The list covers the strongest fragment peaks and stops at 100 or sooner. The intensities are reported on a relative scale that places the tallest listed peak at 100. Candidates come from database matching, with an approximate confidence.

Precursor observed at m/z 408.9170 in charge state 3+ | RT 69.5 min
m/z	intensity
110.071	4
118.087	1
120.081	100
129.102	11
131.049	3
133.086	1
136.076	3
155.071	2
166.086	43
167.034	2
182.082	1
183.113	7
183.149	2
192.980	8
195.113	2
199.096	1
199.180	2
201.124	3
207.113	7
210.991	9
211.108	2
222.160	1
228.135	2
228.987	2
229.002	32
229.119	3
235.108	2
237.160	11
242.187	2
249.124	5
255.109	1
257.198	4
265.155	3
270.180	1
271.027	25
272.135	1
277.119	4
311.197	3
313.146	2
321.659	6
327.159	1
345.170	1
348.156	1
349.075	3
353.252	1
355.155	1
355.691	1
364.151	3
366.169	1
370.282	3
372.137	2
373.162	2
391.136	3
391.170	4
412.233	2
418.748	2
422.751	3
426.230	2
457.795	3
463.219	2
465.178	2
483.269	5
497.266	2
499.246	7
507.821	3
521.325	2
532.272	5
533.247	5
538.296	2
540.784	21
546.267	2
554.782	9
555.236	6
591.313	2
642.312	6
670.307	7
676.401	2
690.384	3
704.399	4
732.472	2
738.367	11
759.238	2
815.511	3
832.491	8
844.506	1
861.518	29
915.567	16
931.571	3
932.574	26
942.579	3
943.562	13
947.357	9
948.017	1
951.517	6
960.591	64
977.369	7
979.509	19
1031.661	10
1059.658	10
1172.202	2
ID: KKIKSFEVVF, 99%
Elemental formula: C60H97N13O14 | Theoretical neutral mass: 1223.7278 Da | Mass error: +1.1 ppm | Bond coverage: 6 of 9 | Protein match: Thioredoxin-interacting protein (TXNIP, Q9H3M7) | Species: Homo sapiens | Precursor neutral mass: 1223.729 Da
Explained peaks: 120.081 immonium F | 129.102 b2 2+ | 166.086 y1 | 201.124 internal EV-CO | 207.113 internal SF-CO | 211.108 internal EV-H2O | 229.119 internal EV | 235.108 internal SF | 242.187 internal KI | 249.124 internal FE-CO | 257.198 b2 | 265.155 y2 | 277.119 internal FE | 353.252 b3-NH3 | 364.151 internal SFE | 370.282 b3 | 422.751 b7-NH3 2+ | 463.219 internal SFEV | 521.325 b9-H2O 2+ | 732.472 b6 | 861.518 b7 | 942.579 b8-H2O | 943.562 b8-NH3 | 951.517 y8-NH3 | 960.591 b8 | 1031.661 a9 | 1059.658 b9

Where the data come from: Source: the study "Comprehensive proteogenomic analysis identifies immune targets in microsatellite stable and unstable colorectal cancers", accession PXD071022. Organism of origin: Homo sapiens. Experimental condition: material: primary tumor tissue (colon); clinical group: colorectal adenocarcinoma; extract: HLA class I peptides (W6/32 immunoprecipitation). Protease treatment was omitted before the peptides were measured. Instrument | Orbitrap Ascend.